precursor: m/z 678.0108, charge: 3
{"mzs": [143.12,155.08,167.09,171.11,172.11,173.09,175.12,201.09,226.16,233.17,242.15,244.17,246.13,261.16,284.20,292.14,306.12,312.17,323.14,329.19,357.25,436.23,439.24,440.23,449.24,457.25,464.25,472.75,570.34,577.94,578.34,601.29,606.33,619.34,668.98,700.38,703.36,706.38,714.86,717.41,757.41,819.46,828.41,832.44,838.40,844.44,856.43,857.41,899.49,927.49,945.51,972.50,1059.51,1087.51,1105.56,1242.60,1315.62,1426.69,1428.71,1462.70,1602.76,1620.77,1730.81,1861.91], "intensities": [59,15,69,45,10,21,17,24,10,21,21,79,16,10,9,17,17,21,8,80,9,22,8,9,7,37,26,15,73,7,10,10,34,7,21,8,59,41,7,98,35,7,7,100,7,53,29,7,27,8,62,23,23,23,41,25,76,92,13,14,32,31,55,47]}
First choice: AVIQH[+57.0215]PSHC[+57.0215]LDFLQPGR
How sure: 85%
PTMs: carbamidomethylation on H5 and carbamidomethylation on C9 | Formula: C89H138N28O25S | Error: -0.1 ppm | Matched intensity: 69% | Bond coverage: 13 of 16 | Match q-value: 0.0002 | Observed mass: 2031.011 Da | Stretches of unproven order: A1-V2, P6-S7, P15-G16
Peak labels: y7+ = 832.44 | y6+ = 717.41 | y12+ = 1426.69 | y3+ = 329.19 | b11+ = 1315.62 | y5+ = 570.34 | y8+ = 945.51 | a2+ = 143.12 | y14-H2O+ = 1730.81 | y15+ = 1861.91 | b2+ = 171.11 | y9+ = 1105.56 | y4+ = 457.25 | b5+ = 606.33 | y13-H2O+ = 1602.76 | y13+ = 1620.77 | a8+ = 899.49 | b8++ = 464.25 | y10+ = 1242.60 | a9+ = 1059.51 | y16-NH3++ = 972.50 | b9+ = 1087.51 | internal-IQH[+57.0215] = 436.23 | internal-IQ = 242.15 | internal-FL-CO = 233.17 | y3-NH3+ = 312.17 | y1+ = 175.12 | internal-H[+57.0215]P = 292.14 | internal-PG = 155.08 | b12+ = 1462.70 | a5+ = 578.34 | internal-FL = 261.16 | y4-NH3+ = 440.23 | b3+ = 284.20 | internal-QH[+57.0215] = 323.14 | b8+ = 927.49 | y4-H2O+ = 439.24 | y6-NH3+ = 700.38

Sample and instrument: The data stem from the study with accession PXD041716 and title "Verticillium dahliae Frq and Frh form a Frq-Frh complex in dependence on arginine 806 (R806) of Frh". Taxon: Verticillium dahliae JR2. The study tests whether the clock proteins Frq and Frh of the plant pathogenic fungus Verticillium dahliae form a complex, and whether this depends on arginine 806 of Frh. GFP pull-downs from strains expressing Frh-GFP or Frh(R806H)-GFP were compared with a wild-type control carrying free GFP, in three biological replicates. Experimental condition: strain: JR2; material: mycelium; medium: simulated xylem medium; time: 2 days; extract: GFP pull-down eluate. The digest was prepared with trypsin. The instrument in this experiment was Q Exactive HF. Where isotope peaks gave a fragment's charge, it was converted to its singly charged m/z.